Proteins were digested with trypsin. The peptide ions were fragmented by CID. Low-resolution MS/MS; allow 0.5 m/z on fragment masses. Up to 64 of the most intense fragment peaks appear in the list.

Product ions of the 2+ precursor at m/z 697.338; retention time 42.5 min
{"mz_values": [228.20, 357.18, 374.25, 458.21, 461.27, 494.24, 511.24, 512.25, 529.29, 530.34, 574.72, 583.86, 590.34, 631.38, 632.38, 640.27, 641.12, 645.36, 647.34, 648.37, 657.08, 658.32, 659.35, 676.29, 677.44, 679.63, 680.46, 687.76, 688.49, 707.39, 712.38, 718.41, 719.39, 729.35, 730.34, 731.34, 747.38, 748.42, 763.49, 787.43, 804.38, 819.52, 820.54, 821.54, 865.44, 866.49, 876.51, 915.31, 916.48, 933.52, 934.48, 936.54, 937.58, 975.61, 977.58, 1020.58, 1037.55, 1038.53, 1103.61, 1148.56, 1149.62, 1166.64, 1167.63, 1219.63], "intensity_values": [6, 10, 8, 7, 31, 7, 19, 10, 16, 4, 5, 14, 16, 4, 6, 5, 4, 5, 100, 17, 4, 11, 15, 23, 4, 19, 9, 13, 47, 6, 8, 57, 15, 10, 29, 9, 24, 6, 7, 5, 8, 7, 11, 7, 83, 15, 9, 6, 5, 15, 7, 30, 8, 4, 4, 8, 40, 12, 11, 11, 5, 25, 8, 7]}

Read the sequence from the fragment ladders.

Given a precursor m/z of 697.338 and a charge of 2+, the neutral mass equals 1392.661 Da.

The y ions, taken from the C-terminus, build up from water plus a proton (19.018):
y 374.25: +355.23 = an unread stretch
y 461.27: +87.02 = S
y 590.34: +129.07 = E
y 647.34: +57.00 = G
y 718.41: +71.07 = A
y 865.44: +147.03 = F
y 936.54: +71.10 = A
y 1037.55: +101.01 = T
y 1166.64: +129.09 = E
From the final y ion to the full peptide (MH+): 227.03 = a gap (could be A + R, or K/Q + V, or L/I + N, in either order)

b series (read from the N-terminus; start 1.007, a proton):
b 357.18: +356.17 = an unread stretch
b 458.21: +101.03 = T
b 529.29: +71.08 = A
b 676.29: +147.00 = F
b 747.38: +71.09 = A
b 804.38: +57.00 = G
b 933.52: +129.14 = E
b 1148.56: +215.04 = a gap (could be K/Q + S, or N + T, in either order)
b 1219.63: +71.07 = A
End of the b ladder to MH+ - H2O: 156.03 = R

b 1148.56 plus y 374.25 differs from the neutral mass plus two protons by 128.13 = K/Q

The steps fix <227.03>ETAFAGES(K/Q)AR, where a mass stands for residues that they leave open.

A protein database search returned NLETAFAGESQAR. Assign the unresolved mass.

- NL: calculated 227.127, observed 227.03
Calculated mass 1392.663 Da; observed 1392.661 Da.

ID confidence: 99%
Interpreted peaks: 357.18 b3, 374.25 y3, 458.21 b4, 461.27 y4, 511.24 b5-H2O, 529.29 b5, 530.34 b5 13C, 583.86 y11^2, 590.34 y5, 631.38 y12-H2O^2, 640.27 y12^2, 647.34 y6, 648.37 y6 13C, 658.32 b6-H2O, 659.35 b6-NH3, 676.29 b6, 677.44 b6 13C, 688.49 precursor-H2O^2, 718.41 y7, 719.39 y7 13C, 729.35 b7-H2O, 730.34 b7-NH3, 731.34 b7-NH3 13C, 747.38 b7, 748.42 b7 13C, 787.43 b8-NH3, 804.38 b8, 865.44 y8, 866.49 y8 13C, 933.52 b9, 934.48 b9 13C, 936.54 y9, 937.58 y9 13C, 1037.55 y10, 1038.53 y10 13C, 1148.56 b11, 1166.64 y11, 1167.63 y11 13C, 1219.63 b12